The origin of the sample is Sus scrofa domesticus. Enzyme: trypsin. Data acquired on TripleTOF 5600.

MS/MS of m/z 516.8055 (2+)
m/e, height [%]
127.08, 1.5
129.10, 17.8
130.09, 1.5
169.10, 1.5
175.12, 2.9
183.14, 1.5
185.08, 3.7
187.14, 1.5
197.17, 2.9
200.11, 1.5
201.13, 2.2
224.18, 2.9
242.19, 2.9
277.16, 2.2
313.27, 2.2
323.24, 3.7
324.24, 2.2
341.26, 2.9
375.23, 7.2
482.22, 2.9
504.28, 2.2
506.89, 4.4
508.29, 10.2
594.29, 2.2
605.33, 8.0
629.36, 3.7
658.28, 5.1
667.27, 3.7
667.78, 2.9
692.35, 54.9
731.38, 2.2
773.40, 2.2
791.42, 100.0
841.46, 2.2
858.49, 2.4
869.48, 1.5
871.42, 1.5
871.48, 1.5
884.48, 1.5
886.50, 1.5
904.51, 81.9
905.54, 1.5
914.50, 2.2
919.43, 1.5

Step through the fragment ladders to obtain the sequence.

Precursor neutral mass is 1031.596 Da (m/z 516.8055, charge state 2+).

y series, C-terminal end first, starting from the mass of water plus a proton (19.018):
y1 175.12: +156.10 = R
y3 375.23: +200.11 = a gap that may be L/I + S, or T + V (this step gives no order)
y4 504.28: +129.05 = E
y5 605.33: +101.05 = T
y6 692.35: +87.02 = S
y7 791.42: +99.07 = V
y8 904.51: +113.09 = L/I
How far from the last y ion to MH+? 128.09 = K

Partial sequence: KLVSTE[gap 200.11]R. L stands for leucine or isoleucine, which have the same mass.

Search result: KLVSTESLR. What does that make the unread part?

SL weighs 200.116, for the gap of 200.11.
Its calculated mass is 1031.598 Da, and the precursor gives 1031.596.

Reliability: high, 99%
Fragment annotation:
m/z 791.42: y7
m/z 904.51: y8
m/z 692.35: y6
m/z 508.29: parent-NH3(2+)
m/z 605.33: y5
m/z 375.23: y3
m/z 323.24: b3-H2O
m/z 175.12: y1
m/z 224.18: b2-H2O
m/z 858.49: b8
m/z 504.28: y4
m/z 841.46: b8-NH3
m/z 886.50: y8-H2O